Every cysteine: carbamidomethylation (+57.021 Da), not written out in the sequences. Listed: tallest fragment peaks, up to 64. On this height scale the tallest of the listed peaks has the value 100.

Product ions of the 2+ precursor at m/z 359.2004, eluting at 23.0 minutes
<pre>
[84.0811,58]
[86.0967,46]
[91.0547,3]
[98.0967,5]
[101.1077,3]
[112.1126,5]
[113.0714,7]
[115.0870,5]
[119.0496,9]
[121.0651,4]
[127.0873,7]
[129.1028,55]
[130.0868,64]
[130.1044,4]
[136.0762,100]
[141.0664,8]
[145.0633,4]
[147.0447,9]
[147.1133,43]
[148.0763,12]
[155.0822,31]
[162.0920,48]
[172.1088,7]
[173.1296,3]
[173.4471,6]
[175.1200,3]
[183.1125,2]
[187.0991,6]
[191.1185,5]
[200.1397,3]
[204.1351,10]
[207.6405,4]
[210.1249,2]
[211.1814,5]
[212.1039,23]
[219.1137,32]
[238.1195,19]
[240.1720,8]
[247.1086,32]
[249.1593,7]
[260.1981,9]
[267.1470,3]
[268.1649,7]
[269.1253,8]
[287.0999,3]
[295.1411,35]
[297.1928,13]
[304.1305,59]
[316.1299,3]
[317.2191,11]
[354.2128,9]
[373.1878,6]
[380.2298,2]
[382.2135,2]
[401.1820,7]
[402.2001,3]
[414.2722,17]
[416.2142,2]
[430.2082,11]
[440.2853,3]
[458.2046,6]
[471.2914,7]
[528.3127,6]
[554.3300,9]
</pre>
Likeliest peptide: (+26.02)-YGGPGLK, 0.90
Modified residues: an acetaldehyde adduct on the N-terminus; Precursor mass error: +0.7 ppm; Precursor neutral mass: 716.386 Da; Order taken from the database: none
Annotated peaks: 136.0762 (Y immonium), 130.0868 (y1-NH3), 304.1305 (b3), 84.0811 (K-NH3 immonium), 129.1028 (y1-H2O), 162.0920 (a1), 86.0967 (L/I immonium), 147.1133 (y1), 219.1137 (a2), 247.1086 (b2), 155.0822 (internal GP), 212.1039 (internal GGP), 414.2722 (y4), 317.2191 (y3), 430.2082 (a5), 260.1981 (y2), 269.1253 (internal GGPG), 471.2914 (y5), 127.0873 (internal GP-CO), 401.1820 (b4), 268.1649 (internal PGL), 528.3127 (y6), 373.1878 (a4), 458.2046 (b5), 207.6405 (y4(2+)), 130.1044 (y1-H2O isotope), 101.1077 (K immonium)

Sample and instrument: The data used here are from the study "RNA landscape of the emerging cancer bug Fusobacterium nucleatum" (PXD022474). The biological material was derived from Fusobacterium nucleatum subsp. nucleatum ATCC 23726. Sample details: strain: ATCC 23726. Peptides were produced with trypsin as the protease. Recorded with HCD fragmentation (instrument: Orbitrap Fusion).